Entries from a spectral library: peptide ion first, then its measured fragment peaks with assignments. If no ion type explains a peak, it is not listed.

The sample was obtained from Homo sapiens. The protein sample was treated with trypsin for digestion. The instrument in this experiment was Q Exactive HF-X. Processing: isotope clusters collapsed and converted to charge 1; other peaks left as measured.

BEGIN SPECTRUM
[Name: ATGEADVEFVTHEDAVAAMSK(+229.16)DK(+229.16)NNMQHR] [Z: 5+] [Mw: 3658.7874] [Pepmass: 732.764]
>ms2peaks
(102.055;20.9) E immonium
(110.072;55.4) H immonium
(120.081;20.4) F immonium
(141.066;28.5) int TG-H2O
(145.098;77.5) a2+
(155.082;31.8) b2-H2O+
(159.077;57.6) int TG
(173.093;55.3) b2+
(175.119;53.9) y1+
(187.072;77.5) int GE
(187.108;28.0) int DV-CO
(201.088;10.6) int EA
(212.104;36.0) b3-H2O+
(215.103;19.6) int DV
(229.119;18.6) int VE
(230.171;46.4) whole tag
(239.115;36.3) int TH
(249.124;11.2) int EF-CO
(258.109;24.1) int GEA
(267.110;16.2) int HE
(277.119;16.4) int EF
(286.141;17.7) y4++
(288.120;15.3) int TGE
(298.104;15.4) int EAD-H2O
(316.115;14.2) int EAD
(344.146;21.3) int DVE
(359.157;9.7) b4+
(368.157;11.5) int THE
(373.136;15.6) int GEAD
(376.188;11.0) int VEF
(415.183;12.7) int EADV
(1156.625;44.9) y7+
(1715.944;11.9) y10+
(1846.986;17.6) y11+
(1918.020;27.7) y12+
(1989.057;62.6) y13+
(2159.163;29.2) y15+
(2274.191;35.1) y16+
(2385.209;12.6) y17-H2O+
(2403.233;47.1) y17+
(2523.265;9.4) y18-NH3+
(2540.293;97.3) y18+
(2624.324;12.9) y19-NH3+
(2641.340;100.0) y19+
(2999.512;26.1) y22-NH3+
END SPECTRUM
Confidence in the match: very strong, 99%